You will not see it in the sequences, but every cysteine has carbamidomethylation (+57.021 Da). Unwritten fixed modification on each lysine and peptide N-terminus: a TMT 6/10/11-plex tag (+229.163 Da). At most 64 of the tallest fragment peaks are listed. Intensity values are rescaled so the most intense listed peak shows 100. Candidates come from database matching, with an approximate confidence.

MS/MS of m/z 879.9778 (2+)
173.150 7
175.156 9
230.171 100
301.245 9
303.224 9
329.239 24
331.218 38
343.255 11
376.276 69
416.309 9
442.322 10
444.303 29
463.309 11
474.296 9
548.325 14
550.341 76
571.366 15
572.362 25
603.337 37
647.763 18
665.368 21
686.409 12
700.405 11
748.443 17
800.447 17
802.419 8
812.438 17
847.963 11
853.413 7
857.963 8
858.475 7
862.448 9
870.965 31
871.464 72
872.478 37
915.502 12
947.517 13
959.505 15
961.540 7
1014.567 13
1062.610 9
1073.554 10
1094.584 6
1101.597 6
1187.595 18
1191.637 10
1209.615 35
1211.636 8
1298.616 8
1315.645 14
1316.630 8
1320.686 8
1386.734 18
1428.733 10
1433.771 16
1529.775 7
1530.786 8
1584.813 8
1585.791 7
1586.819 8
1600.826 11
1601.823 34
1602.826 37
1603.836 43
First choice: TIQNNFFDSSK, probability 99%
Precursor error: +3.2 ppm | Matched intensity: 55% | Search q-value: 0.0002 | Neutral mass: 1757.941 Da | Residues the ladder does not order: none
Ions assigned:
m/z 230.171: intact tag
m/z 550.341: y3
m/z 871.464: precursor-NH3(2+)
m/z 376.276: y1
m/z 331.218: b1
m/z 1209.615: b8
m/z 870.965: precursor-H2O(2+)
m/z 444.303: b2
m/z 572.362: b3
m/z 665.368: y4
m/z 1187.595: y8
m/z 812.438: y5
m/z 800.447: b5
m/z 959.505: y6
m/z 1315.645: y9
m/z 947.517: b6
m/z 686.409: b4
m/z 463.309: y2
m/z 1073.554: y7
m/z 1428.733: y10
m/z 303.224: a1
m/z 416.309: a2
m/z 1298.616: y9-NH3
m/z 1094.584: b7

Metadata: Sample species: Rattus norvegicus. Conditions of this sample: material: adenohypophysis; multiplexed conditions: negative control and GnRH (gonadorelin) treated. Cleaved with trypsin. Spectra from Q Exactive HF, fragmentation method HCD.